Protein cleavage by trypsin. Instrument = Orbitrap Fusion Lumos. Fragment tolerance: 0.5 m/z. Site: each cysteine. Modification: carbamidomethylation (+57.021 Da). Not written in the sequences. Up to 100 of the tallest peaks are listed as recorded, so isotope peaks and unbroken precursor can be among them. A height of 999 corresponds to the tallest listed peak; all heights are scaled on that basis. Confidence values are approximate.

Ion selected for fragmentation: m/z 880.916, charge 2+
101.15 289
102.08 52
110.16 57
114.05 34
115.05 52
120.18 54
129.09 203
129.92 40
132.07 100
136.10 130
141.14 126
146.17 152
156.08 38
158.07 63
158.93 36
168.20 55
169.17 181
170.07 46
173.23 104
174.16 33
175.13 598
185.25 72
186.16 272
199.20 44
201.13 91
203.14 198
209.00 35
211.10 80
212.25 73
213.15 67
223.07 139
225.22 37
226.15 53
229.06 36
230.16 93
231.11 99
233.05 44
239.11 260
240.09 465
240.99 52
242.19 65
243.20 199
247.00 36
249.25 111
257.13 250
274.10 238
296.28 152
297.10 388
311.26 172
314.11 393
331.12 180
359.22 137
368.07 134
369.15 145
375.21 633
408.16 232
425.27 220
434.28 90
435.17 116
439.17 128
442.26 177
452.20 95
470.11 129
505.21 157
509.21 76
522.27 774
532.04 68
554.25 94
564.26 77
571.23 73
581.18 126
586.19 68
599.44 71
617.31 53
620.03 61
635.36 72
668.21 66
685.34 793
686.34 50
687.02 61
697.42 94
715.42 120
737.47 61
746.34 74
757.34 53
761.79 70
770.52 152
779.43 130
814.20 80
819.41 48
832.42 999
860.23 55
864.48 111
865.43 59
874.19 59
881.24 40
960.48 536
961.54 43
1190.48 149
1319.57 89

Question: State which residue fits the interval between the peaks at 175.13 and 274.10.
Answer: Gap: 98.97 | Match: valine (V) | Residue mass: 99.07

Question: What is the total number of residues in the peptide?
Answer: Its length is 14 residues.

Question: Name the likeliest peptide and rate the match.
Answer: ANQQETEQFYFTVR
Probability correct: 99%
Runners-up: none

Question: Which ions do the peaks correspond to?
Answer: 175.13 -> y1, 274.10 -> y2, 375.21 -> y3, 522.27 -> y4, 685.34 -> y5, 832.42 -> y6, 960.48 -> y7, 1190.48 -> y9, 1319.57 -> y10, 186.16 -> b2, 314.11 -> b3, 442.26 -> b4, 571.23 -> b5, 257.13 -> y2-NH3, 505.21 -> y4-NH3, 715.42 -> y11-H2O²⁺, 168.20 -> b2-H2O, 169.17 -> b2-NH3, 297.10 -> b3-NH3, 425.27 -> b4-NH3, 554.25 -> b5-NH3, 120.18 -> imm F, 136.10 -> imm Y, 686.34 -> y5 M+1, 961.54 -> y7 M+1

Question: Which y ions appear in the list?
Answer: y1, y2, y3, y4, y5, y6, y7, y9 and y10.

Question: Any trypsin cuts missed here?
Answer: There are none.

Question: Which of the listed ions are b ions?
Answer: b2, b3, b4 and b5.